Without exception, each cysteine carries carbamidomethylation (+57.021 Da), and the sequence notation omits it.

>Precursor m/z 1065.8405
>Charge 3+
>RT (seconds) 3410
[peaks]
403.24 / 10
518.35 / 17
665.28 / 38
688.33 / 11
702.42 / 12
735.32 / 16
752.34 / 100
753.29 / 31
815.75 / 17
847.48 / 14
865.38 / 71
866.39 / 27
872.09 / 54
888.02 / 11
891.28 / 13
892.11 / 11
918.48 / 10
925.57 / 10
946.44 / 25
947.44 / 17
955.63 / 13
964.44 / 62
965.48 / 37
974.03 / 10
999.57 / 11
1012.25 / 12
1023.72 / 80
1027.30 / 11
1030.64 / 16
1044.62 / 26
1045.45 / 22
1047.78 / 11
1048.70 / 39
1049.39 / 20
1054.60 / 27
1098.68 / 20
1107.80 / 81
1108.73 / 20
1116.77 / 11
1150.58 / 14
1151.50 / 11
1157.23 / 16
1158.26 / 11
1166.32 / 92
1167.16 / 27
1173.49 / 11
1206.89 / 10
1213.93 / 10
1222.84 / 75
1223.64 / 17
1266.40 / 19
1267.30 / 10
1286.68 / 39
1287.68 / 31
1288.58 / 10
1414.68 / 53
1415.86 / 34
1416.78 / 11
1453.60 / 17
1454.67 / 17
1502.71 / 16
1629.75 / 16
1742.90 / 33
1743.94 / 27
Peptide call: [-17.0265]-QLYEEEIRELQSQISDTSVVLSM[+15.9949]DNNR
Certainty: 99%
Modified residues: cyclisation to pyroglutamate on the N-terminus and oxidation on M23 | Monoisotopic mass: 3194.5038 Da | Precursor error: -1.3 ppm | Intensity explained: 75% | Bond coverage: 14 of 26 | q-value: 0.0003 | Protein's organism: Equus caballus | Measured neutral mass: 3194.500 Da
Marked peaks: 403.24 (y3) | 518.35 (y4) | 665.28 (y5) | 735.32 (y6-NH3) | 752.34 (y6) | 753.29 (y6 isotope) | 815.75 (b13^2+) | 865.38 (y7) | 866.39 (y7 isotope) | 872.09 (b14^2+) | 891.28 (y16^2+) | 946.44 (y8-H2O or y17-H2O^2+) | 955.63 (y17^2+) | 964.44 (y8) | 965.48 (y8 isotope) | 1012.25 (y18^2+) | 1023.72 (b17^2+) | 1044.62 (b8) | 1107.80 (b19-H2O^2+) | 1116.77 (b19^2+) | 1150.58 (y10) | 1151.50 (y10 isotope) | 1157.23 (b20-H2O^2+) | 1166.32 (b20^2+) | 1173.49 (b9) | 1222.84 (b21^2+) | 1266.40 (b22^2+) | 1286.68 (b10) | 1287.68 (b10 isotope) | 1414.68 (b11) | 1415.86 (b11 isotope) | 1453.60 (y13) | 1454.67 (b25^2+) | 1629.75 (b13) | 1742.90 (b14) | 1743.94 (b14 isotope)

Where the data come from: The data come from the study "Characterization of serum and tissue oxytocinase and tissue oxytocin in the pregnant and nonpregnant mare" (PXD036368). Material from Equus caballus was analysed. Digestion: trypsin. Acquisition was done on Orbitrap Fusion. Fragment masses are of low resolution, good to about 0.5 m/z.